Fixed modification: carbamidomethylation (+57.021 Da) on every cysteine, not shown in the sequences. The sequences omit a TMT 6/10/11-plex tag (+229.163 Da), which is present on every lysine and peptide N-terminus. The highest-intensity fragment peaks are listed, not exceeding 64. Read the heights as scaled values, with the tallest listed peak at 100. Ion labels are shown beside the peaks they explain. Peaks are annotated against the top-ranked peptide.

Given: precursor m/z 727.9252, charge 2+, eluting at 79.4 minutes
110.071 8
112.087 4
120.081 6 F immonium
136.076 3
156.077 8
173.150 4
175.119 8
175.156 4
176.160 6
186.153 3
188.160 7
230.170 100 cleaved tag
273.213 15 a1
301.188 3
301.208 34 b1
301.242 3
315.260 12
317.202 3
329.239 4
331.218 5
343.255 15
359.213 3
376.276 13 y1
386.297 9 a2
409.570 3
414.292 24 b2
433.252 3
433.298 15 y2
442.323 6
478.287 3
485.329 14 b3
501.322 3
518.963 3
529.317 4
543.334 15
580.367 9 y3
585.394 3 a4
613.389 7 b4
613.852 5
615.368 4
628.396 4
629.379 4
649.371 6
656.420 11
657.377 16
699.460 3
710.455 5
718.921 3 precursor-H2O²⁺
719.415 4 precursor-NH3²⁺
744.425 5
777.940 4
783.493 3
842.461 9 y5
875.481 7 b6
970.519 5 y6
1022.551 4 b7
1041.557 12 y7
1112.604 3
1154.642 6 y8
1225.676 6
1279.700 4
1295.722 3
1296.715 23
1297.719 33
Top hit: AIAQDFFGK
Estimated confidence: secure
Precursor mass error: +1.6 ppm; Explained intensity: 51%; Cleavages seen: 7 of 8; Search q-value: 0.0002; Taxon: Synechococcus elongatus; Precursor neutral mass: 1453.836 Da; Order not shown by the fragments: D5-F6

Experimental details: The material is from Synechococcus elongatus PCC 7942 = FACHB-805. Conditions of this sample: strain: PCC 7942; time: dusk; extract: insoluble pellet fraction. Digest: trypsin. Setup: Orbitrap Fusion Lumos, HCD.